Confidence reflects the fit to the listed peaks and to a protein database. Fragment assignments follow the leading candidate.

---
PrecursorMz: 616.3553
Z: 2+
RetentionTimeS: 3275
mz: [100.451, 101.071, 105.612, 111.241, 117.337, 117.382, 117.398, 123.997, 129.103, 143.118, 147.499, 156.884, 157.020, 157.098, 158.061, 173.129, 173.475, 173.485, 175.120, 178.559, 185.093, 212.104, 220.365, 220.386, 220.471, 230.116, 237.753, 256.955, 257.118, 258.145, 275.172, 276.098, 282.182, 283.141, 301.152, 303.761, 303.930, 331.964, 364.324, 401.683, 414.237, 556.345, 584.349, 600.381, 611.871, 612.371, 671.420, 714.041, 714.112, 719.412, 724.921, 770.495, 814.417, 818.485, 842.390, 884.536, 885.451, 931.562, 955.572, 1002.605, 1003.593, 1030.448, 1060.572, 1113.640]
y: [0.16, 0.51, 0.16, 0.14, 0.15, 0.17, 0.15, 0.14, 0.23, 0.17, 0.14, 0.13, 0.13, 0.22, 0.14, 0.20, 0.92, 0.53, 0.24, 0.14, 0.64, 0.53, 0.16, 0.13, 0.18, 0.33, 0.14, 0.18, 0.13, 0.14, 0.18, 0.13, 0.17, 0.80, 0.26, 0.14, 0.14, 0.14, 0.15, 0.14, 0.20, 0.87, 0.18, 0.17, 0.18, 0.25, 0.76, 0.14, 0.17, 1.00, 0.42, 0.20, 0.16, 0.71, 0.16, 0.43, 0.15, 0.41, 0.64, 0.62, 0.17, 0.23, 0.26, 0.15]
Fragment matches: 101.071 -> a1 | 129.103 -> y1-H2O | 212.104 -> b2-H2O | 230.116 -> b2 | 258.145 -> y3-NH3 | 275.172 -> y3 | 282.182 -> PAL internal | 283.141 -> b3-H2O | 301.152 -> b3 | 414.237 -> b4 | 556.345 -> y6 | 719.412 -> y7 | 818.485 -> y8 | 931.562 -> y9 | 1002.605 -> y10
Best match: (cam)-ATALVYPALAGK 0.55

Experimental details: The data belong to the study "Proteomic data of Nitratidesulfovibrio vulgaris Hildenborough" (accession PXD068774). Organism: Nitratidesulfovibrio vulgaris str. Hildenborough. Sample details: strain: Hildenborough DSM 644; material: whole cell pellet; treatment: no sulfamethoxazole; dose: 0 µM; medium: hydrogen, acetate, sulfate; time: day 31, late stationary phase; extract: tryptic digest of crude extract. Protein cleavage by trypsin. The measurements used Orbitrap Fusion as the mass spectrometer and HCD for fragmentation.